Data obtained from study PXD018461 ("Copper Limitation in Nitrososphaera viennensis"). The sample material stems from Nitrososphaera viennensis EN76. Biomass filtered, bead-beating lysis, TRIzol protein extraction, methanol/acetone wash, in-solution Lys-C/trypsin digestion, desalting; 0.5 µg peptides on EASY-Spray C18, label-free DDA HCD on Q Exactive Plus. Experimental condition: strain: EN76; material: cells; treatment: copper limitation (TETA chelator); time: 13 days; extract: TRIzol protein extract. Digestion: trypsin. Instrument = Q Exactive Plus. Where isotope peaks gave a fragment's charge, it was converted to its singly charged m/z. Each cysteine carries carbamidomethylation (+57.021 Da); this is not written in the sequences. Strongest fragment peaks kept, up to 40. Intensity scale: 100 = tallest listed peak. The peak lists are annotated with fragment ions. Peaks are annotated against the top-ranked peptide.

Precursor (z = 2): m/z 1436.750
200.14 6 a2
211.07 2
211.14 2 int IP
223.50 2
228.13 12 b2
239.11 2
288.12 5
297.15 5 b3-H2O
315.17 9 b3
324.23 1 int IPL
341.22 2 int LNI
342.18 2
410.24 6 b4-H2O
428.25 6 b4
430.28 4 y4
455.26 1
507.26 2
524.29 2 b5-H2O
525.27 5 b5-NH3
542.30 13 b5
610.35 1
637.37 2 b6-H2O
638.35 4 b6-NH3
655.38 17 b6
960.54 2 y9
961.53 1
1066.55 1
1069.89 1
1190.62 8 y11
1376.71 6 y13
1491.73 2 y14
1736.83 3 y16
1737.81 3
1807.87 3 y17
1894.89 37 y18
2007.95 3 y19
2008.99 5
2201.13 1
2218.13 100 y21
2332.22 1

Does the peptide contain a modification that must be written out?
No modification to report.

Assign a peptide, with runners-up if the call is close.
NISLNIPLISANMDSVTESQMAIALAR (confidence 0.99)